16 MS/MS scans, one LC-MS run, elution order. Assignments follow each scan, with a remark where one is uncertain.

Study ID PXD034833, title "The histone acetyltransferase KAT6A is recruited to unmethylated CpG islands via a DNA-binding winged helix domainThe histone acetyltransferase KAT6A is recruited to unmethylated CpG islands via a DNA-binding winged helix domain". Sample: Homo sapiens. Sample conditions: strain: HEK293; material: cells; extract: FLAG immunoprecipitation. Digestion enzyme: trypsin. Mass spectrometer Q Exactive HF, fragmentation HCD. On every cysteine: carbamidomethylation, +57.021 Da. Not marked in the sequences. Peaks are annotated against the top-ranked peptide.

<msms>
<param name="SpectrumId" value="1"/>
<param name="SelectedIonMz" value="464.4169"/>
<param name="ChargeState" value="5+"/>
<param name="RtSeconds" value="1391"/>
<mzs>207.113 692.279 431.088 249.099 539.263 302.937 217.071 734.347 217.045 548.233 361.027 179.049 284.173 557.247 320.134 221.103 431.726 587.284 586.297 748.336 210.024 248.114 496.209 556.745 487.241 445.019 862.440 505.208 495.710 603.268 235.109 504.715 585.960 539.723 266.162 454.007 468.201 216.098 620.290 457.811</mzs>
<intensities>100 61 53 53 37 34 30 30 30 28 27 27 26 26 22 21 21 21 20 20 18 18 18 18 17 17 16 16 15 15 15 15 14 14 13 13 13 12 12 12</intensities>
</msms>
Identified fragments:
- 207.113: y3++
- 249.099: b2-NH3
- 539.263: y9++
- 734.347: y6
- 548.233: b11-H2O++
- 284.173: y2
- 557.247: b11++
- 320.134: b3-NH3
- 431.726: y7++
- 587.284: y5
- 248.114: b2-H2O
- 487.241: y8-NH3++
- 862.440: y7
- 505.208: b10-NH3++
- 235.109: internal FS
- 504.715: b10-H2O++
- 266.162: y2-H2O
- 216.098: internal SQ
Candidate sequences:
#1 QHAFSSHSSGSQSQKFSSEHK, probability 90%
Bond coverage: 7 of 20 | Organism: Homo sapiens | Neutral mass: 2317.048 Da

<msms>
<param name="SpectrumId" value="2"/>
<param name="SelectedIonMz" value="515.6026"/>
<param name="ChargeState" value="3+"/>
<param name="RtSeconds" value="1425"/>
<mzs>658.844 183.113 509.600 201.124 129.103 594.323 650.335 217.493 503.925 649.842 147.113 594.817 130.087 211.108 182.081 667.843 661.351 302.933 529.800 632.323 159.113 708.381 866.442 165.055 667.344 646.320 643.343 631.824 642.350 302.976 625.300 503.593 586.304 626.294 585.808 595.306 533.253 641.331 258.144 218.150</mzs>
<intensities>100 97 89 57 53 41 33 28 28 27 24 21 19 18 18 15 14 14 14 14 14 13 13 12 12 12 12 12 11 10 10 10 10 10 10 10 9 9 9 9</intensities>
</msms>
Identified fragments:
- 658.844: y10++
- 509.600: precursor-H2O+++
- 201.124: a2
- 129.103: y1-H2O
- 594.323: y9++
- 650.335: y10-NH3++
- 649.842: y10-H2O++
- 147.113: y1
- 130.087: y1-NH3
- 211.108: b2-H2O
- 661.351: y5
- 529.800: y8++
- 708.381: y11++
- 866.442: b7-H2O
- 643.343: y5-H2O
- 625.300: b5-H2O
- 586.304: y9-NH3++ isotope
- 585.808: y9-NH3++
- 533.253: y4
- 258.144: y2-H2O
Candidate sequences:
#1 EVEERLQKEQEK, probability 99%
Bond coverage: 7 of 11 | Organism: Homo sapiens | Neutral mass: 1543.786 Da

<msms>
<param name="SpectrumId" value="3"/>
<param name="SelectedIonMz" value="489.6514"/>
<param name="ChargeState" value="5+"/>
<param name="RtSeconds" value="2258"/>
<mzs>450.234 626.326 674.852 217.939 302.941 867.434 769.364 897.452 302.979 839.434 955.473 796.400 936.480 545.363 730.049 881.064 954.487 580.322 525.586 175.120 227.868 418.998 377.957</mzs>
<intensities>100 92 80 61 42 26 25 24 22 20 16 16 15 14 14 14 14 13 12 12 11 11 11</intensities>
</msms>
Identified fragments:
- 450.234: y12+++
- 626.326: y11++
- 674.852: y12++
- 867.434: b9
- 769.364: y6
- 897.452: y7
- 839.434: a9
- 175.120: y1
Candidate sequences:
#1 AADGGERPLAASPPGTVKAEEHQR, probability 90%
Bond coverage: 6 of 23 | Organism: Homo sapiens | Neutral mass: 2443.221 Da

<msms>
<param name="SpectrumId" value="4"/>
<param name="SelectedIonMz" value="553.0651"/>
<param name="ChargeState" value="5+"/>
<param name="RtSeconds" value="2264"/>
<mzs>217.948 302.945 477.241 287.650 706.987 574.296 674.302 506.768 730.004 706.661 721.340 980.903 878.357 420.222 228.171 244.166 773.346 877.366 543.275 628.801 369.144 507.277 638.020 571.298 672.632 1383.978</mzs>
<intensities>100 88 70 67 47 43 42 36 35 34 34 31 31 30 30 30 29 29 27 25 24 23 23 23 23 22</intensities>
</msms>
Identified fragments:
- 477.241: y5
- 287.650: y6++
- 574.296: y6
- 674.302: y20+++
- 506.768: y11++
- 730.004: b20+++
- 706.661: y21+++
- 721.340: y15++
- 420.222: y4
- 228.171: b2
- 628.801: y13++
- 571.298: y12++
Candidate sequences:
#1 VKEWTPCGPHQGQDEGRGPAPGSGTR, probability 90%
Bond coverage: 10 of 25 | Organism: Homo sapiens | Neutral mass: 2760.289 Da

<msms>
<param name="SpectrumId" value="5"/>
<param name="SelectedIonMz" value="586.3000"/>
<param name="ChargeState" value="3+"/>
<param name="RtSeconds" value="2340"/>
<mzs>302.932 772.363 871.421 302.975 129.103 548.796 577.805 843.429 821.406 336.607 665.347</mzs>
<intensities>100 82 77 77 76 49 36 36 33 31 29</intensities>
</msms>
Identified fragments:
- 772.363: b7
- 871.421: b8
- 548.796: y10-NH3++
- 843.429: a8
- 821.406: b15++
- 665.347: y12++
Candidate sequences:
#1 SRSPESQVIGENTKQP, probability 90%
Bond coverage: 4 of 15 | Organism: Homo sapiens | Neutral mass: 1755.878 Da

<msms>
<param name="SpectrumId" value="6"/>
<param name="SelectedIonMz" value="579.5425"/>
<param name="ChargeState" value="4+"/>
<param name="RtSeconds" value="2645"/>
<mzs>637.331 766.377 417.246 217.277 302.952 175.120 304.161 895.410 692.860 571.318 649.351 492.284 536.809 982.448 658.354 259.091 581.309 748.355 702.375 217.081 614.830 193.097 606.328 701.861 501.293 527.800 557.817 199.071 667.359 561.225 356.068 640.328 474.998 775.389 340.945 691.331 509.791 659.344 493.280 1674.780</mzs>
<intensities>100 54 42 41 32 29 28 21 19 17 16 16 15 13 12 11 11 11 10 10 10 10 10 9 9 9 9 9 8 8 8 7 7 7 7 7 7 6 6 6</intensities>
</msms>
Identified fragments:
- 637.331: y5
- 766.377: y6
- 417.246: y3
- 175.120: y1
- 304.161: y2
- 895.410: y7
- 571.318: b11-H2O++
- 492.284: b9-H2O++
- 536.809: b10++
- 982.448: y8
- 658.354: b13-H2O++
- 259.091: internal EE
- 748.355: y6-H2O
- 217.081: internal SE
- 614.830: b12-H2O++
- 701.861: b14-H2O++
- 501.293: b9++
- 527.800: b10-H2O++
- 199.071: internal SE-H2O
- 667.359: b13++
- 775.389: b15++
Candidate sequences:
#1 RKITLSSQSASSSSEEGYLER, probability 90%
Bond coverage: 9 of 20 | Organism: Homo sapiens | Neutral mass: 2314.141 Da

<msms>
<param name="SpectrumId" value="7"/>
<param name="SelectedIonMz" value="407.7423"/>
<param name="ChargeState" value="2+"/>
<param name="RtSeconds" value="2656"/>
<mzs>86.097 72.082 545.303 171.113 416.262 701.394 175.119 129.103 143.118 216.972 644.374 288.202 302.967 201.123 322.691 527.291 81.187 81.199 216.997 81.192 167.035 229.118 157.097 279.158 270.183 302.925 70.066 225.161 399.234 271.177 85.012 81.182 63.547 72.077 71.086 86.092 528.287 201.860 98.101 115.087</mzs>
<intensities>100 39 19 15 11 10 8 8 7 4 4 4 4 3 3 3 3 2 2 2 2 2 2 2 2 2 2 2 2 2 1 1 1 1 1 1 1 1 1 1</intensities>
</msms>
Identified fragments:
- 86.097: imm. L/I
- 72.082: imm. V
- 545.303: y4
- 171.113: b2
- 416.262: y3
- 701.394: y6
- 175.119: y1
- 129.103: internal GV-CO
- 143.118: a2
- 644.374: y5
- 288.202: y2
- 201.123: internal VE-CO
- 322.691: y5++
- 527.291: b5
- 229.118: internal VE
- 157.097: internal GV
- 270.183: b3
- 399.234: precursor-NH3++
- 271.177: y2-NH3
Candidate sequences:
#1 LGVEQLR, probability 99%
Bond coverage: 6 of 6 | Neutral mass: 813.470 Da

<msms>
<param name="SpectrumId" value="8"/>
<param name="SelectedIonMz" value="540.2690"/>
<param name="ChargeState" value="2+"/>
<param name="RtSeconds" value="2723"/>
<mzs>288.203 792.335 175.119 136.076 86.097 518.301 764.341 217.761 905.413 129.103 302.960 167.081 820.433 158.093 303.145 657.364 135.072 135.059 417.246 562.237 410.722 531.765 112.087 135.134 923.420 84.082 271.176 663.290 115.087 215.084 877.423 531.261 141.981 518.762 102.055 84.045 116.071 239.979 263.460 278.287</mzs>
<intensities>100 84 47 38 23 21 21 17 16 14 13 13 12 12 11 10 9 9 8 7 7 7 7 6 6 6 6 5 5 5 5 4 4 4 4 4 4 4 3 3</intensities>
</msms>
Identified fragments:
- 288.203: y2
- 792.335: b6
- 175.119: y1
- 136.076: imm. Y
- 86.097: imm. L/I
- 764.341: a6
- 905.413: b7
- 820.433: y6-NH3
- 158.093: y1-NH3
- 657.364: y5-NH3
- 417.246: y3
- 562.237: b4
- 410.722: y6-NH3++
- 112.087: imm. R-NH3
- 271.176: y2-NH3
- 663.290: b5
- 215.084: a2
- 877.423: a7
- 531.261: precursor-H2O++
- 102.055: imm. E
- 84.045: a1
Candidate sequences:
#1 (pyro)-QMYRTEIR, probability 99%
Bond coverage: 4 of 7 | Organism: Homo sapiens | Neutral mass: 1078.523 Da

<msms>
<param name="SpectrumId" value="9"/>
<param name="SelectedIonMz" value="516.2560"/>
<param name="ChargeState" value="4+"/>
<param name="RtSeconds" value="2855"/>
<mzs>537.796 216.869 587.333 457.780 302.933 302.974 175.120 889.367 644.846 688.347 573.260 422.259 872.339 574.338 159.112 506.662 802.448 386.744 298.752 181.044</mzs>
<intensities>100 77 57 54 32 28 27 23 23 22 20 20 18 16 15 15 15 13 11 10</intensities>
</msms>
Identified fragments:
- 537.796: y10++
- 587.333: y11++
- 457.780: y9++
- 175.120: y1
- 889.367: b9
- 644.846: y12++
- 573.260: b6
- 422.259: y8++
- 872.339: b9-NH3
- 386.744: y7++
Candidate sequences:
#1 KGDSNANSDVCAAALRGLSR, probability 90%
Bond coverage: 8 of 19 | Organism: Homo sapiens | Neutral mass: 2060.995 Da

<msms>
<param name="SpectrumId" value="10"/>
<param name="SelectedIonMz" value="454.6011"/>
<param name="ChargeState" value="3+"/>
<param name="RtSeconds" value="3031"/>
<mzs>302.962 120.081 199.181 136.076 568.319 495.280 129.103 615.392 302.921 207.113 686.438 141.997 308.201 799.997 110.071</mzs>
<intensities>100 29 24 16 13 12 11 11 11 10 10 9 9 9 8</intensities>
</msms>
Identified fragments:
- 120.081: imm. F
- 199.181: a2
- 568.319: y10++
- 615.392: y5
- 686.438: y6
- 308.201: y5++
Candidate sequences:
#1 LLFSNTAAQKLR, probability 90%
Bond coverage: 3 of 11 | Organism: Homo sapiens | Neutral mass: 1360.781 Da

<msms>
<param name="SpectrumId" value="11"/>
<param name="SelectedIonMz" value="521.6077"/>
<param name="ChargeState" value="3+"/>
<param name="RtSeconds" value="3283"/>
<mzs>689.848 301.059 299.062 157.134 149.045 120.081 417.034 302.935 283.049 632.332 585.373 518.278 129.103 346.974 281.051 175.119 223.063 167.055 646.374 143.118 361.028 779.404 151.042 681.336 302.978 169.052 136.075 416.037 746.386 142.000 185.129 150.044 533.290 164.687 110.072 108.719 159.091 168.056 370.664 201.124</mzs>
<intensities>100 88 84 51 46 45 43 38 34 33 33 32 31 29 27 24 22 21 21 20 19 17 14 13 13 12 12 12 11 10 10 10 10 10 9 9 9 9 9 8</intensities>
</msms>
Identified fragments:
- 689.848: y10++
- 157.134: a2
- 120.081: imm. F
- 632.332: y9++
- 518.278: y7++
- 175.119: y1
- 681.336: y10-NH3++
- 746.386: y11++
- 185.129: b2
- 159.091: imm. W
Candidate sequences:
#1 ALDLDDRWQFKR, probability 90%
Bond coverage: 5 of 11 | Organism: Homo sapiens | Neutral mass: 1561.801 Da

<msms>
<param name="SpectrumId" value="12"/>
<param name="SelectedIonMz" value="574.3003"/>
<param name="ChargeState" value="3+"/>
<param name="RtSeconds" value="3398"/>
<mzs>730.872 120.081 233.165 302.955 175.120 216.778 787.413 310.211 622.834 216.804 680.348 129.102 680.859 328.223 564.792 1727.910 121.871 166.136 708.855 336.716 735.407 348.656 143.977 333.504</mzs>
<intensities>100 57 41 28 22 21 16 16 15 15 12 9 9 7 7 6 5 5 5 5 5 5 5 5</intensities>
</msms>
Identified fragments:
- 730.872: y12++
- 120.081: imm. F
- 233.165: a2
- 175.120: y1
- 787.413: y13++
- 622.834: y10++
- 680.348: y11++
- 336.716: y5++
Candidate sequences:
#1 FITDNTVEERIVER, probability 90%
Bond coverage: 6 of 13 | Organism: Homo sapiens | Neutral mass: 1719.879 Da

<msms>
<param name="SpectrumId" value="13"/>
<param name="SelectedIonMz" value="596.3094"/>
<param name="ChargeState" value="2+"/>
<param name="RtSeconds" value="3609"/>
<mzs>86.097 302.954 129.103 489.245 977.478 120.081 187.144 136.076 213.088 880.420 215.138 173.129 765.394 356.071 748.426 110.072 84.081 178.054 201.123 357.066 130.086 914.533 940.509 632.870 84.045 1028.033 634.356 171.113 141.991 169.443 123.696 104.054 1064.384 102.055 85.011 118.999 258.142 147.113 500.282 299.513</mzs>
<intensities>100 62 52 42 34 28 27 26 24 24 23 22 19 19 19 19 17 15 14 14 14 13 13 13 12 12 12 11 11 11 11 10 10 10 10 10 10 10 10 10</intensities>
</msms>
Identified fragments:
- 86.097: imm. L/I
- 129.103: y1-H2O
- 489.245: y9++
- 977.478: y9
- 187.144: a2
- 880.420: y8
- 215.138: b2
- 765.394: y7
- 84.081: imm. K-NH3
- 201.123: y2-NH3
- 130.086: y1-NH3
- 634.356: y6
- 104.054: imm. M
- 147.113: y1
Candidate sequences:
#1 ITPDMMATLAK, probability 99%
Bond coverage: 5 of 10 | Organism: Homo sapiens | Neutral mass: 1190.604 Da

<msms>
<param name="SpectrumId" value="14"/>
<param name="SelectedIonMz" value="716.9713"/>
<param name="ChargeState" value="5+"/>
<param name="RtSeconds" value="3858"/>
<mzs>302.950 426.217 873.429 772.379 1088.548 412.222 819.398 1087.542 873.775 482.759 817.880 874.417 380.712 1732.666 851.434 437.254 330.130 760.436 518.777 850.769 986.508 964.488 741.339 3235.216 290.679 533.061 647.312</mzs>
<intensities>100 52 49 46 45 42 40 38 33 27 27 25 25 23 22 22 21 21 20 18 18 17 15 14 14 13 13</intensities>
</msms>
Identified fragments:
- 426.217: b7++
- 873.429: y7
- 772.379: y6
- 1088.548: y9 isotope
- 1087.542: y9
- 482.759: b8++
- 851.434: b7
- 330.130: internal AEE
- 986.508: y8
- 647.312: b11++
Candidate sequences:
#1 HRLVNACLAEELPHIHAFEQKTLTPDQWAR, probability 60%
Neutral mass: 3579.820 Da

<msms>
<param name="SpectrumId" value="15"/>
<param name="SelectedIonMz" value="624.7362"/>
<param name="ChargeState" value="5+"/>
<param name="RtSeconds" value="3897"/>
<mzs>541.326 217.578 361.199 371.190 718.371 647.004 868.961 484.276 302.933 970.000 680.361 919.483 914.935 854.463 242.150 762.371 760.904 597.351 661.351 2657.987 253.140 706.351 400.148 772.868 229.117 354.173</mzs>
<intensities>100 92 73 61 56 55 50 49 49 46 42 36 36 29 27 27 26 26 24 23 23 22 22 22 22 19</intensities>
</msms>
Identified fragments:
- 371.190: b3
- 718.371: y18+++
- 647.004: y16+++
- 868.961: y14++
- 484.276: b4
- 970.000: y16++
- 919.483: y15++
- 854.463: b7
- 242.150: b2
- 597.351: b5
- 229.117: internal LD
- 354.173: b3-NH3
Candidate sequences:
#1 IQEIIEQLDVTTSEYEKEKLNERLAK, probability 90%
Bond coverage: 9 of 25 | Organism: Homo sapiens | Neutral mass: 3118.645 Da

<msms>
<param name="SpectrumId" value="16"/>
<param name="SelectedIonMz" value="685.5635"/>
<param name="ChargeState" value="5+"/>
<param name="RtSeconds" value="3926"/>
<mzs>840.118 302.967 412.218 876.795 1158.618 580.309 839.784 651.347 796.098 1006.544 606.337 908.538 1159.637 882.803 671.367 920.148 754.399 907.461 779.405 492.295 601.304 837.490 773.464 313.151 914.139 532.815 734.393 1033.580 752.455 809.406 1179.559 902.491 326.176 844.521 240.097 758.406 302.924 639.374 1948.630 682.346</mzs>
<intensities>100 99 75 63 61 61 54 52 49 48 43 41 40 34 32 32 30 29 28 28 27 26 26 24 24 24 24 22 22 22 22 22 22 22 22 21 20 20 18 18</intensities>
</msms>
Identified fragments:
- 840.118: y21+++ isotope
- 412.218: b4
- 1158.618: y10
- 580.309: b6
- 839.784: y21+++
- 651.347: b7
- 796.098: y20+++
- 1006.544: y17++
- 606.337: y5
- 671.367: y17+++
- 907.461: b9
- 779.405: b8
- 492.295: y4
- 313.151: b3
- 734.393: y6
- 758.406: y19+++
Candidate sequences:
#1 SPQVPAAQQMLNFPEKNKEKPVDLQNFGLR, probability 90%
Bond coverage: 13 of 29 | Organism: Homo sapiens | Neutral mass: 3422.781 Da